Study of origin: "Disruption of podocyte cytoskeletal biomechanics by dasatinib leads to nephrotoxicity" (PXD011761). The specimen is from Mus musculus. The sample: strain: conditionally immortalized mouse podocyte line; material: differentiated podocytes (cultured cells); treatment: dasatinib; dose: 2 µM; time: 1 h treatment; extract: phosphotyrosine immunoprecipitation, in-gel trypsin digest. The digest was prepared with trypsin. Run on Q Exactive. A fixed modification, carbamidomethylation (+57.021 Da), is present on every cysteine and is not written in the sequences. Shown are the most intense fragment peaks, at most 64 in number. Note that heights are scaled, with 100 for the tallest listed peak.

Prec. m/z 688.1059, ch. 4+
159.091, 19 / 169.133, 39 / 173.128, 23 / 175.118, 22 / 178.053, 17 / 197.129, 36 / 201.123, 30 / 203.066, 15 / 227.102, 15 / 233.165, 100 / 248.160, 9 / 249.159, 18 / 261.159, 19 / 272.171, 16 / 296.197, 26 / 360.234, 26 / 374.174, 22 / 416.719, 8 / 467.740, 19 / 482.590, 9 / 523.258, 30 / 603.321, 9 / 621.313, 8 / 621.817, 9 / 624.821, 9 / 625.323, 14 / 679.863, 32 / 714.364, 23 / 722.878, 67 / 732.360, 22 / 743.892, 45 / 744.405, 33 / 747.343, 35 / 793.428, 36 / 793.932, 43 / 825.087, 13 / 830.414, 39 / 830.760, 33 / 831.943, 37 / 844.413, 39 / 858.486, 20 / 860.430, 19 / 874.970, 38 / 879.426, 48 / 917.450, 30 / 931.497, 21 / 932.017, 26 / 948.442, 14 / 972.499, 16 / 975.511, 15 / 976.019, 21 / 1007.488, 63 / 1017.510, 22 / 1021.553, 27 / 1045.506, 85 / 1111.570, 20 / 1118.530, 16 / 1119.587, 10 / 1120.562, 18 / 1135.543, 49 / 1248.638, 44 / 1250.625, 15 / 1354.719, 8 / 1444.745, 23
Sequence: FLPYRDTNLGQPVIQQFEQDGRK
Chance of being right: 99%
Calculated monoisotopic mass: 2748.3984 Da
Error: -1.4 ppm
Matched intensity: 35%
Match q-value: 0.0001
Protein: Tissue factor (F3, P20352)
Residues: 132-154
Organism: Mus musculus
Observed mass: 2748.394 Da
Assignments: y4+++ (159.09); a2 (233.17); b2 (261.16); y3 (360.23); y5 (603.32); y10++ (624.82); y12-NH3++ (714.36); y12++ (722.88); y6 (732.36); internal-PYRDTN (747.34); y21+++ (830.41); y7 (879.43); b8 (1007.49); b9 (1120.56); y9 (1135.54); y10 (1248.64); y12 (1444.75)